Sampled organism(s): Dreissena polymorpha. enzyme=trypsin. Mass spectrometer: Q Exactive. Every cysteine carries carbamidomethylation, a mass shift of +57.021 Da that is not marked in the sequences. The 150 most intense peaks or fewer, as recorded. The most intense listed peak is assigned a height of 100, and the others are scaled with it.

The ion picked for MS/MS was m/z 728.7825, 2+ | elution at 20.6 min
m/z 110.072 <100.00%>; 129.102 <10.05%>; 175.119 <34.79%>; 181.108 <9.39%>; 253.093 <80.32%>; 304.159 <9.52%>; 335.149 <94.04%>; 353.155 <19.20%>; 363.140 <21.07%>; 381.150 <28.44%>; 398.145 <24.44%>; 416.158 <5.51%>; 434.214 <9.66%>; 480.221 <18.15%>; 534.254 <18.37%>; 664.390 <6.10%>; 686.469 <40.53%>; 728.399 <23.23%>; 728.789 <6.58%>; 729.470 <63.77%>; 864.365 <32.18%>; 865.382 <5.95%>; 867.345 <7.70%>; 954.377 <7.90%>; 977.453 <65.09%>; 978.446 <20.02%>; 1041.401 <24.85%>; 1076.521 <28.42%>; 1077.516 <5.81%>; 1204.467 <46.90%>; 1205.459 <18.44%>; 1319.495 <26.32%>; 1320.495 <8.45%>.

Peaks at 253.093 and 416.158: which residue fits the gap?
For a gap of 163.065, the match is tyrosine (Y), with residue mass 163.063.

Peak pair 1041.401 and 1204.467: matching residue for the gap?
Peak-to-peak difference 163.066; matches tyrosine (Y), residue mass 163.063.

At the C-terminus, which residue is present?
Arginine (R)

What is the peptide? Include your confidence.
HDYSSGGMTADCR (firm, 99%)

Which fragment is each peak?
110.072 [imm H], 175.119 [y1], 253.093 [b2], 335.149 [y2], 398.145 [b3-H2O], 416.158 [b3], 867.345 [y8], 954.377 [y9], 1041.401 [y10], 1204.467 [y11], 1319.495 [y12], 1320.495 [y12 M+1]